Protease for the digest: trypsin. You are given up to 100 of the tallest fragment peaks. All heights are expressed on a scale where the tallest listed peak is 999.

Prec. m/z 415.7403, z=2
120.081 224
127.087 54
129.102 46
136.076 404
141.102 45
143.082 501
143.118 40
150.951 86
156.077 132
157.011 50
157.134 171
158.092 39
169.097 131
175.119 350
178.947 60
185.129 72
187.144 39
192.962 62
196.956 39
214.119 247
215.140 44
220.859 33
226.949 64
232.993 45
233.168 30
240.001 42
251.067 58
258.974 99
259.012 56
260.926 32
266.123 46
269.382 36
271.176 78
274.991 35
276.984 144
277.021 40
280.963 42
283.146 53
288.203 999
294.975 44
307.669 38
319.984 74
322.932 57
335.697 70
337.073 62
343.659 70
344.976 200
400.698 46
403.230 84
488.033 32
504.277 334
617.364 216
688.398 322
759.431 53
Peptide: AAALTDLR
Assignment confidence: high
Close rivals: none in contention
Mods: none | Theoretical neutral mass: 829.4658 Da | Error: +0.3 ppm | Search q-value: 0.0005 | Source protein: Uncharacterized protein (PTSG_12530, F2UDW6) | Protein's organism: Salpingoeca rosetta | Precursor neutral mass: 829.466 Da
Fragment ions: y2 at 288.203, b2 at 143.082, y1 at 175.119, y4 at 504.277, y6 at 688.398, b3 at 214.119, y5 at 617.364, int(AL-CO) at 157.134, y3 at 403.230, y2-NH3 at 271.176, int(AL) at 185.129, y6-H2O^2 at 335.697, y7 at 759.431, int(LT) at 215.140, int(LT-CO) at 187.144, y1-NH3 at 158.092